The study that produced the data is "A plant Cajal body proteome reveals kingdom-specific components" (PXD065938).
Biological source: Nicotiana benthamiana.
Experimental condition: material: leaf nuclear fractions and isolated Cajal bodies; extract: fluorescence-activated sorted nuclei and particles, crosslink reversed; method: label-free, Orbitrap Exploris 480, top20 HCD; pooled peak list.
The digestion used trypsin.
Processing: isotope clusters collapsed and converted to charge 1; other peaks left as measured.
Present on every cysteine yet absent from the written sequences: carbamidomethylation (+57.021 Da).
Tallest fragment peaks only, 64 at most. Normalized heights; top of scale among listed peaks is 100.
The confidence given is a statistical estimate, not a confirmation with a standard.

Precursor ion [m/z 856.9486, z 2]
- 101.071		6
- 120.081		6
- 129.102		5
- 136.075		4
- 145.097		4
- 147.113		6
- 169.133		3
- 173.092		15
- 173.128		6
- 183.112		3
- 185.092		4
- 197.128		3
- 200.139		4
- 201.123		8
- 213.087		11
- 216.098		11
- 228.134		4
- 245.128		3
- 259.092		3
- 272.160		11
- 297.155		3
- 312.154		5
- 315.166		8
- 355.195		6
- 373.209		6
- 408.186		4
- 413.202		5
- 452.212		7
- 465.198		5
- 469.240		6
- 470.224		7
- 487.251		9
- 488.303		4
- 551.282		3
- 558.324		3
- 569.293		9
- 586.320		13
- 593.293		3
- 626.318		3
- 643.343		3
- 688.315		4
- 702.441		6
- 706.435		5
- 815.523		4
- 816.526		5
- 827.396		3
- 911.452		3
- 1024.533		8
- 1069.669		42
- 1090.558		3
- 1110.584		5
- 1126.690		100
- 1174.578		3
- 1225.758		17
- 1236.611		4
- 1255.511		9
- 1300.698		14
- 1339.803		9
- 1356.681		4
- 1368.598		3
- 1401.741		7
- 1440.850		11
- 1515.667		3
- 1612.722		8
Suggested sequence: [Delta:H(2)C(2)]-DAVTPLSESEAIDLVK
Estimated probability: 0.40
Runners-up: nothing close
Marked peaks: y12 1300.70 | b2 213.09 | y13 1401.74 | y1 147.11 | y1-18 129.10 | b4 413.20 | b3 312.15 | a2 185.09 | y10 1090.56